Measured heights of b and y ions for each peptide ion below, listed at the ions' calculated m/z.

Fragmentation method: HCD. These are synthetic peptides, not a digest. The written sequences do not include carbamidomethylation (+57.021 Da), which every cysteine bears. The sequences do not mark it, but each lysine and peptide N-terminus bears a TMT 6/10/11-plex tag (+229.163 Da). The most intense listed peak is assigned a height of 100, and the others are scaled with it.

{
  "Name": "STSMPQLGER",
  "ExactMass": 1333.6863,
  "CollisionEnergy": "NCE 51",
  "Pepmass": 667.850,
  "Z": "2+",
  "m_z": [175.119, 304.162, 317.202, 361.183, 418.250, 474.267, 505.282, 602.326, 636.322, 699.378, 733.375, 830.419, 861.434, 917.451],
  "intensity": [68, 5, 25, 7, 34, 7, 100, 2, 46, 10, 1, 2, 4, 1],
  "annotation": ["y1", "y2", "b1", "y3", "b2", "y4", "b3", "y5", "b4", "y6", "b5", "y7", "b6", "y8"]
}

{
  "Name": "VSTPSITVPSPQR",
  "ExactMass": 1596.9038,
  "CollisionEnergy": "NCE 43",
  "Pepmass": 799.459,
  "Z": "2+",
  "m_z": [175.119, 329.239, 400.230, 416.271, 517.318, 584.315, 683.383, 701.403, 784.431, 814.487, 897.515, 915.535, 1014.603, 1081.600, 1269.680, 1423.799],
  "intensity": [86, 100, 16, 86, 65, 38, 28, 44, 12, 26, 31, 37, 17, 40, 15, 11],
  "annotation": ["y1", "b1", "y3", "b2", "b3", "y5", "y6", "b5", "y7", "b6", "y8", "b7", "b8", "y10", "y12", "b12"]
}

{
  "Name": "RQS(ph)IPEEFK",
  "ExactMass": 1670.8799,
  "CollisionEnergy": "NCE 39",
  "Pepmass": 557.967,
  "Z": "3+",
  "m_z": [193.639, 257.669, 262.176, 341.168, 376.276, 386.271, 439.745, 514.330, 523.344, 652.387, 781.429, 878.482, 991.566],
  "intensity": [20, 35, 3, 21, 70, 23, 19, 9, 68, 58, 33, 100, 7],
  "annotation": ["b1^2", "b2^2", "y2^2", "b3^2", "y1", "b1", "y5^2", "b2", "y2", "y3", "y4", "y5", "y6"]
}

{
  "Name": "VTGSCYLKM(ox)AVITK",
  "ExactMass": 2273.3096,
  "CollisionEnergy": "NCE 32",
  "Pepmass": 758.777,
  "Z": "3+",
  "m_z": [329.239, 376.276, 430.286, 477.323, 487.308, 574.340, 590.407, 632.907, 684.391, 689.476, 760.513, 793.428, 842.962, 850.996, 897.434, 899.504, 907.548, 923.023, 950.028, 973.546, 1010.518],
  "intensity": [49, 100, 19, 44, 10, 10, 54, 20, 80, 37, 31, 42, 49, 6, 18, 26, 20, 14, 18, 66, 17],
  "annotation": ["b1", "y1", "b2", "y2", "b3", "b4", "y3", "y7^2", "b8^2", "y4", "y5", "b10^2", "b11^2", "y10^2", "b6", "b12^2", "y6", "y12^2", "b13^2", "y13^2", "b7"]
}

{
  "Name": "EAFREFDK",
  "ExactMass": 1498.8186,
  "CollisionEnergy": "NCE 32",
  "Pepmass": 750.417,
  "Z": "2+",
  "m_z": [359.213, 376.276, 430.250, 462.261, 491.303, 535.795, 562.782, 571.314, 577.318, 638.371, 733.419, 767.414, 862.462, 923.515, 1009.530, 1070.583, 1124.557, 1141.620],
  "intensity": [7, 100, 5, 2, 4, 3, 33, 41, 3, 7, 11, 9, 4, 2, 2, 2, 86, 4],
  "annotation": ["b1", "y1", "b2", "y5^2", "y2", "y6^2", "b7^2", "y7^2", "b3", "y3", "b4", "y4", "b5", "y5", "b6", "y6", "b7", "y7"]
}

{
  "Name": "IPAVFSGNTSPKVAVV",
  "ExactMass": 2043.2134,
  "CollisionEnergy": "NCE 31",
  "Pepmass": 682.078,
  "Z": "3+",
  "m_z": [217.155, 343.254, 421.289, 511.344, 610.413, 757.481, 829.488, 841.571, 844.513, 901.534, 914.540, 928.603, 1015.577, 1203.657],
  "intensity": [17, 50, 12, 18, 100, 47, 8, 89, 24, 28, 18, 37, 18, 12],
  "annotation": ["y2", "b1", "y6^2", "b3", "b4", "b5", "b12^2", "y6", "b6", "b7", "b14^2", "y7", "b8", "b10"]
}

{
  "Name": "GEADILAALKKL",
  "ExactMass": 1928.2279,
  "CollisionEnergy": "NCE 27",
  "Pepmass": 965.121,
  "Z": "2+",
  "m_z": [416.234, 489.360, 602.298, 664.476, 715.382, 720.945, 757.508, 828.466, 846.618, 899.574, 959.702, 970.541, 1030.739, 1083.625, 1101.776, 1214.860, 1327.944, 1440.883],
  "intensity": [8, 15, 68, 35, 18, 10, 10, 33, 16, 100, 17, 20, 19, 12, 21, 15, 28, 10],
  "annotation": ["b2", "y2", "b4", "y8^2", "b5", "b10^2", "y10^2", "b6", "y3", "b11^2", "y4", "b8", "y5", "b9", "y6", "y7", "y8", "b10"]
}

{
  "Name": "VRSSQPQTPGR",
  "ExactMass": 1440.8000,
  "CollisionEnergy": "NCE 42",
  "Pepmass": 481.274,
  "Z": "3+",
  "m_z": [165.100, 175.119, 243.174, 328.180, 329.193, 329.239, 330.206, 394.235, 430.241, 442.761, 506.790, 557.314, 558.299, 655.352, 659.404, 787.462, 870.443, 957.475],
  "intensity": [7, 100, 24, 17, 63, 12, 17, 57, 41, 24, 59, 18, 28, 86, 16, 14, 10, 14],
  "annotation": ["y3^2", "y1", "b2^2", "y6^2", "y3", "b1", "b4^2", "b5^2", "y4", "b6^2", "b7^2", "b8^2", "y5", "y6", "b4", "b5", "y8", "y9"]
}

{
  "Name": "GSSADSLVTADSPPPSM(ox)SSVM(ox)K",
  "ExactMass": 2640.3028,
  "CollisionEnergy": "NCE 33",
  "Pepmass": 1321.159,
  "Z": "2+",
  "m_z": [287.192, 374.224, 376.276, 461.256, 523.311, 532.293, 622.380, 647.320, 709.412, 734.352, 796.444, 847.436, 943.479, 946.504, 1030.511, 1047.552, 1118.589, 1127.564, 1224.617, 1233.616, 1320.648, 1321.669, 1408.701, 1417.701, 1523.728, 1594.765, 1695.813],
  "intensity": [1, 3, 11, 3, 8, 4, 2, 44, 4, 12, 5, 26, 1, 39, 1, 13, 10, 3, 8, 55, 39, 100, 10, 3, 1, 1, 2],
  "annotation": ["b1", "b2", "y1", "b3", "y2", "b4", "y3", "b5", "y4", "b6", "y5", "b7", "y6", "b8", "y7", "b9", "b10", "y8", "y9", "b11", "b12", "y10", "y11", "b13", "y12", "y13", "y14"]
}

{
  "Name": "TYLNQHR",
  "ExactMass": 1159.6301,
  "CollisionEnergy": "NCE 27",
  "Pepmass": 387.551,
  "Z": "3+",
  "m_z": [175.119, 220.622, 277.643, 312.178, 331.218, 440.236, 494.281, 554.279, 607.365, 721.408],
  "intensity": [51, 5, 6, 27, 27, 23, 100, 36, 24, 12],
  "annotation": ["y1", "y3^2", "y4^2", "y2", "b1", "y3", "b2", "y4", "b3", "b4"]
}